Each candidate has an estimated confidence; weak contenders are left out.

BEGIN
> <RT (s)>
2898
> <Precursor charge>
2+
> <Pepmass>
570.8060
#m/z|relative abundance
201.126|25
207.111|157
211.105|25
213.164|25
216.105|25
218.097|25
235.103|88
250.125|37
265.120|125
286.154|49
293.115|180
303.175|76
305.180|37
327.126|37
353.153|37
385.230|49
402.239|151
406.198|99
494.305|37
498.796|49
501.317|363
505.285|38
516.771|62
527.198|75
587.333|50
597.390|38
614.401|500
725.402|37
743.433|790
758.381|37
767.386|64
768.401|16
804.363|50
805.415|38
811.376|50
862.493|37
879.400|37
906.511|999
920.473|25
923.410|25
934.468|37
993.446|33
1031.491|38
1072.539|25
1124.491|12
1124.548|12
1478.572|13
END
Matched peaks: y2 (303.175); y3 (402.239); y4 (501.317); y5 (614.401); y6 (743.433); y7 (906.511); y2-17 (286.154); a2 (207.111); int(YE-28) (265.120); int(YE) (293.115); int(YEI) (406.198)
Peptide call: AYYEIVVQR, probability 0.99
Modified residues: none; Calculated monoisotopic mass: 1139.5975 Da; Precursor mass error: -0.1 ppm; Explained intensity: 72%

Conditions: The sample analysed here came from Oncorhynchus mykiss. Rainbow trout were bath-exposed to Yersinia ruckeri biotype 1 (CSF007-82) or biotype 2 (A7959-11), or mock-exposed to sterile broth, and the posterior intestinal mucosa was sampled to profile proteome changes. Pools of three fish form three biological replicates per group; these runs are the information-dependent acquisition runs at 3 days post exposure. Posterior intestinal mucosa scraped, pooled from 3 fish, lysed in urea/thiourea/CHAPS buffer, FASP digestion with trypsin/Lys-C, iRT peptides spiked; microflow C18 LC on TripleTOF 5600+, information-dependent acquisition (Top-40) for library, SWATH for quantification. Sample conditions: material: posterior intestinal mucosa; treatment: Yersinia ruckeri biotype 2 (A7959-11) bath exposure; time: 3 days post exposure; extract: FASP tryptic digest. Proteolysis: trypsin. Spectra from TripleTOF 5600.